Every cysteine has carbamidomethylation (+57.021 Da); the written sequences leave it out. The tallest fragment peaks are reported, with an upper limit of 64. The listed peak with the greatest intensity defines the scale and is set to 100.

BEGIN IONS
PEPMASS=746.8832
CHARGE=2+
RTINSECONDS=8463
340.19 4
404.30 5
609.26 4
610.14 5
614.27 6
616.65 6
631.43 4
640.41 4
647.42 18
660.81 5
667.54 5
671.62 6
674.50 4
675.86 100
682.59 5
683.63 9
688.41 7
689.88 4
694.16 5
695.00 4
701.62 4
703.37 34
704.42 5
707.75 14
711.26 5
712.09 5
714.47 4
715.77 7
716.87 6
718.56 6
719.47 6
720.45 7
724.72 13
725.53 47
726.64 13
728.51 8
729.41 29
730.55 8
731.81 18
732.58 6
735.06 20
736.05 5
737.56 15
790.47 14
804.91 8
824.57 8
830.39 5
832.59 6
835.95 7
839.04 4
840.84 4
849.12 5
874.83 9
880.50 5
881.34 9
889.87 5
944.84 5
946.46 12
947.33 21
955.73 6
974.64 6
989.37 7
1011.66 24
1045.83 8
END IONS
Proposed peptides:
  [Carbamyl]-VGPANPFTYVWAK - very low, 35%
Observed mass: 1491.752 Da
What each peak is:
mz,ion
340.19,a4
404.30,y3
647.42,y11 2+
675.86,y12 2+
1011.66,y8

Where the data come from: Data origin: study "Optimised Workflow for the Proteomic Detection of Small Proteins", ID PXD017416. The sample was obtained from Bacillus subtilis subsp. subtilis str. 168. The sample: strain: 168 trp+; material: cells; extract: Lys-C digest; method: LTQ Orbitrap Elite, CID. The fragments were produced by CID. Fragment masses are of low resolution, good to about 0.5 m/z.